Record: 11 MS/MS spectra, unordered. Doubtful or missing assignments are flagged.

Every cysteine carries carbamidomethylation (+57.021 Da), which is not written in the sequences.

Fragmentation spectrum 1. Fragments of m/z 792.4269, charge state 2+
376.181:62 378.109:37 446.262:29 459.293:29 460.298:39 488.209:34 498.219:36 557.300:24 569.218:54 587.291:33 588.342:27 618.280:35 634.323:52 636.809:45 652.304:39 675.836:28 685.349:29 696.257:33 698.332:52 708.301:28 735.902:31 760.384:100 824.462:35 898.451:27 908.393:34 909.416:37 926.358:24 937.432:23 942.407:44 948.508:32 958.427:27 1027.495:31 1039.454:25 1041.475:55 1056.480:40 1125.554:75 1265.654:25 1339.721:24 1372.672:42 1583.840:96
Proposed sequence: LVVFVEHGQEDLKA
Probability: 90%
Bond coverage: 4 of 13; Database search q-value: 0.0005; Protein: Calcineurin subunit B type 2 (Ppp3r2, Q63811); Location: 166-179
Assigned peaks:
mz,ion
446.26,y4
459.29,b4
557.30,y5-H2O
636.81,y11 2+
685.35,y6-H2O
760.38,y7
824.46,b7
1125.55,y10
1583.84,parent

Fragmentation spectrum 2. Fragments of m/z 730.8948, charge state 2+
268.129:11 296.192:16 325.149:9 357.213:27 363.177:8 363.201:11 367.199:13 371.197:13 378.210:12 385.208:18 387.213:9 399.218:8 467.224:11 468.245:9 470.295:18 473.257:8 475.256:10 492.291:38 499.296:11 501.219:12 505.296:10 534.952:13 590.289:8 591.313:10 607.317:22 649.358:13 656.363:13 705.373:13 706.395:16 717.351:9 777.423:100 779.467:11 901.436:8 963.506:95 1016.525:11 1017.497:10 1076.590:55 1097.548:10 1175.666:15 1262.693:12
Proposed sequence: PTSVLWAVDLFGR
Probability: 99%
Bond coverage: 8 of 12; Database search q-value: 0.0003; Protein: Tectonin beta-propeller repeat-containing protein 1 (Tecpr1, Q80VP0); Location: 2-14
Assigned peaks:
mz,ion
268.13,b3-H2O
357.21,a4
367.20,b4-H2O
385.21,b4
473.26,y8-H2O 2+
475.26,internal-VDLF
492.29,y4
590.29,y5-NH3
607.32,y5
706.40,y6
777.42,y7
963.51,y8
1076.59,y9
1175.67,y10
1262.69,y11

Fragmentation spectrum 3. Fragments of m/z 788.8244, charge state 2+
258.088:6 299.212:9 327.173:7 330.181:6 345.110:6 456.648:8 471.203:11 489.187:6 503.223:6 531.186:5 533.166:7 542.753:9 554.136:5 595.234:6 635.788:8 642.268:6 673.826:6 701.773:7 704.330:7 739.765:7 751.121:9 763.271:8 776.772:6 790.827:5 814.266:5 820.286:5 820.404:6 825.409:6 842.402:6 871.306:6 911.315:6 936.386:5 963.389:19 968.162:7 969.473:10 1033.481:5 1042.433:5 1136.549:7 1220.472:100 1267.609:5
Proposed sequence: ADGIPCSGEGYCYK
Probability: 60%
Assigned peaks:
mz,ion
531.19,internal-PCSGE
963.39,y8
1220.47,y10

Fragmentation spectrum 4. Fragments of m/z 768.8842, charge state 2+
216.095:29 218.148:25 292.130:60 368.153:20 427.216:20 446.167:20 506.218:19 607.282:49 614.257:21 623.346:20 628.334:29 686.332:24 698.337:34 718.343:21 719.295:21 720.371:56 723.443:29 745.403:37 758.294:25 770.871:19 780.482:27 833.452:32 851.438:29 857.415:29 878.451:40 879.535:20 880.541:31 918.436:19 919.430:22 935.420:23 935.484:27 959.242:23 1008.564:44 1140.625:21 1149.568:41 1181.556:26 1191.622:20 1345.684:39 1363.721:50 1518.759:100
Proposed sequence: (ac)-MHSMEVGLVPAPAR
Probability: 90%
Bond coverage: 5 of 13; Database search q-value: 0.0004; Protein: Probable transmembrane reductase CYB561D1 (Cyb561d1, A2AE42); Location: 1-14
Assigned peaks:
mz,ion
723.44,y7
780.48,y8
879.54,y9
1008.56,y10
1345.68,y13-H2O
1363.72,y13

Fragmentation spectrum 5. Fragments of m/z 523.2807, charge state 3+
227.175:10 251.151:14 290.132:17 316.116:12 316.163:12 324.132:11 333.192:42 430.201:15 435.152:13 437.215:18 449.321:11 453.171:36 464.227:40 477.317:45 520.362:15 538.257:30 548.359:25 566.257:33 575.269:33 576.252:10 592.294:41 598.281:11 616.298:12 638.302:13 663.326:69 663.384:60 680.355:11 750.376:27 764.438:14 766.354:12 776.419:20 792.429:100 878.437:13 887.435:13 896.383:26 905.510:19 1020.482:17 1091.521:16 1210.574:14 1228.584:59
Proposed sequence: LIIHADELAQMWK
Probability: 99%
Bond coverage: 10 of 12; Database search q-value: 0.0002; Protein: Ropporin-1 (Ropn1, Q9ESG2); Location: 83-95
Assigned peaks:
mz,ion
227.18,b2
251.15,internal-IH
316.12,internal-ADE
316.16,y2-NH3
324.13,internal-HAD
333.19,y2
437.22,internal-IHAD
449.32,a4
453.17,internal-HADE
464.23,y3
477.32,b4
520.36,a5
548.36,b5
575.27,y4-NH3
592.29,y4
663.33,y5
663.38,b6
776.42,y6
792.43,b7
887.44,y7-H2O
905.51,b8
1020.48,y8
1091.52,y9
1210.57,y10-H2O
1228.58,y10

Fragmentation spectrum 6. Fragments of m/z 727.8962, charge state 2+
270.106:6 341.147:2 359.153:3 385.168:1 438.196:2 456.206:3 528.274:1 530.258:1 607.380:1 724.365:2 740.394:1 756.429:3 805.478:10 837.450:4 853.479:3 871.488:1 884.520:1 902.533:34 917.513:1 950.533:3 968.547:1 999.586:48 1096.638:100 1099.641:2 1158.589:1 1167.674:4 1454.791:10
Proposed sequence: GTEAPPPPTFSLLK
Probability: 90%
Bond coverage: 6 of 13; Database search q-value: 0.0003
Assigned peaks:
mz,ion
270.11,b3-H2O
341.15,b4-H2O
359.15,b4
438.20,b5-H2O
456.21,b5
530.26,internal-PPTFS
607.38,y5
805.48,y7
884.52,y8-H2O
902.53,y8
999.59,y9
1096.64,y10
1167.67,y11
1454.79,parent

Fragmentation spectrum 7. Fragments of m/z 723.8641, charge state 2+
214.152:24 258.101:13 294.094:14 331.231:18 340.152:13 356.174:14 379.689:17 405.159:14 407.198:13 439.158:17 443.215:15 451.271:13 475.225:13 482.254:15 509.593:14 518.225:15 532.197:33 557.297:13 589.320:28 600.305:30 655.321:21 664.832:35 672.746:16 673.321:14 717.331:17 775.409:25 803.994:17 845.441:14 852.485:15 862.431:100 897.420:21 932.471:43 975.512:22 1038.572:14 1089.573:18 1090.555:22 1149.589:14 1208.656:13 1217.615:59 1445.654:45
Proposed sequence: TQQNLSWEEIAK
Probability: 99%
Bond coverage: 7 of 11; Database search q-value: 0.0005; Protein: 2-methoxy-6-polyprenyl-1,4-benzoquinol methylase, mitochondrial (Coq5, Q9CXI0); Location: 142-153
Assigned peaks:
mz,ion
331.23,y3
379.69,y6-NH3 2+
443.22,internal-EEIA
589.32,y5
600.31,y10-H2O 2+
664.83,y11-NH3 2+
775.41,y6
862.43,y7
975.51,y8
1089.57,y9
1217.62,y10

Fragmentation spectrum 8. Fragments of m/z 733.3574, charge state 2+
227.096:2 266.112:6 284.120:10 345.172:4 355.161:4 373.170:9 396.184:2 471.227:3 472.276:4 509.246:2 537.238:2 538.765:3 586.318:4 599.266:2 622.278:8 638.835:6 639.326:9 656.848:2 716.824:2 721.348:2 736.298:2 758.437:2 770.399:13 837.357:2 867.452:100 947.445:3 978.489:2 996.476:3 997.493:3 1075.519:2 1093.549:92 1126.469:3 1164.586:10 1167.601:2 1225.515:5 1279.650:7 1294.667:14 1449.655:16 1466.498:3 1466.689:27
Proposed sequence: ETAAPEPPSNPEVK
Probability: 90%
Bond coverage: 6 of 13; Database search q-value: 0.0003; Protein: Testis-expressed protein 29 (Tex29, Q9DA77); Location: 160-173
Assigned peaks:
mz,ion
284.12,b3-H2O
355.16,b4-H2O
373.17,b4
396.18,internal-PPSN
472.28,y4
538.77,y10-NH3 2+
586.32,y5
599.27,b6
622.28,internal-PEPPSN
770.40,y7
867.45,y8
978.49,y9-H2O
1093.55,y10
1164.59,y11

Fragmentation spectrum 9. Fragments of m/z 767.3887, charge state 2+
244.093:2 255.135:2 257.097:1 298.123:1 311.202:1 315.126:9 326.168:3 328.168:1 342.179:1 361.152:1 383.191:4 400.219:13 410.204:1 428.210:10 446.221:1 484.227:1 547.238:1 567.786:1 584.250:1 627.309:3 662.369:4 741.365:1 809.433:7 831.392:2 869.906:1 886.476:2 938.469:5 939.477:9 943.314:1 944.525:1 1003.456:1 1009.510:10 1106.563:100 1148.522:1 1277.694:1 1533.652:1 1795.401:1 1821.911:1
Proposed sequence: GEAGIPAEFSIWTR
Probability: 90%
Bond coverage: 6 of 13; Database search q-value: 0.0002; Protein: Filamin-B (Flnb, Q80X90); Location: 2206-2219
Assigned peaks:
mz,ion
315.13,b4
400.22,a5
410.20,b5-H2O
428.21,b5
662.37,y5
809.43,y6
938.47,y7
1009.51,y8
1106.56,y9

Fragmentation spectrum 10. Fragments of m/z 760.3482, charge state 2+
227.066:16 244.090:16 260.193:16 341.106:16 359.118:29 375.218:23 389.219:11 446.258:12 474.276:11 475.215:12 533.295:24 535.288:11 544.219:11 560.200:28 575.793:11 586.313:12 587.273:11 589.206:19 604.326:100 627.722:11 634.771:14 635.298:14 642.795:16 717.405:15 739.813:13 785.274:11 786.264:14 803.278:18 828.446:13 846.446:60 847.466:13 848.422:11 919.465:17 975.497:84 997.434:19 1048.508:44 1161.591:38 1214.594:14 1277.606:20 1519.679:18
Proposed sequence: NEDWEEIASADLK
Probability: 99%
Bond coverage: 10 of 12; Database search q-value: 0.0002; Protein: Immunoglobulin-binding protein 1b (Igbp1b, Q9QZ29); Location: 66-78
Assigned peaks:
mz,ion
227.07,b2-NH3
244.09,b2
260.19,y2
341.11,b3-H2O
359.12,b3
375.22,y3
446.26,y4
533.30,y5
586.31,y6-H2O
604.33,y6
717.41,y7
785.27,b6-H2O
786.26,b6-NH3
803.28,b6
828.45,y8-H2O
846.45,y8
975.50,y9
1161.59,y10
1519.68,parent

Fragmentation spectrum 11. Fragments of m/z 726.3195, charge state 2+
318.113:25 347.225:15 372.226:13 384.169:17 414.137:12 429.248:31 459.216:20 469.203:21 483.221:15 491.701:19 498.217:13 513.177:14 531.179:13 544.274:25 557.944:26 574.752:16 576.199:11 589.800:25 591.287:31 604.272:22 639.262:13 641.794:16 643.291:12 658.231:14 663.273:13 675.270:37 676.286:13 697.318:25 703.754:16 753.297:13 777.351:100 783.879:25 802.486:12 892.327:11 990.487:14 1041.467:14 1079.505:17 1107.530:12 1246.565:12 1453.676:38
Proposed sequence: GMEGSNVGEEDISK
Probability: 90%
Bond coverage: 6 of 13; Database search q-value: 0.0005
Assigned peaks:
mz,ion
318.11,b3
347.23,y3
576.20,b6
591.29,y5
658.23,b7-NH3
675.27,b7
777.35,y7
990.49,y9
1246.57,y12-NH3

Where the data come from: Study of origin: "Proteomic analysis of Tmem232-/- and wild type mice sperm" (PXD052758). Taxonomy: Mus musculus. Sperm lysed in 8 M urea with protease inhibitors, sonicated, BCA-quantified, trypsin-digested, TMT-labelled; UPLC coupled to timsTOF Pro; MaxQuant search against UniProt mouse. enzyme=trypsin. The peptides were measured on timsTOF Pro. Processing: isotope clusters collapsed and converted to charge 1; other peaks left as measured.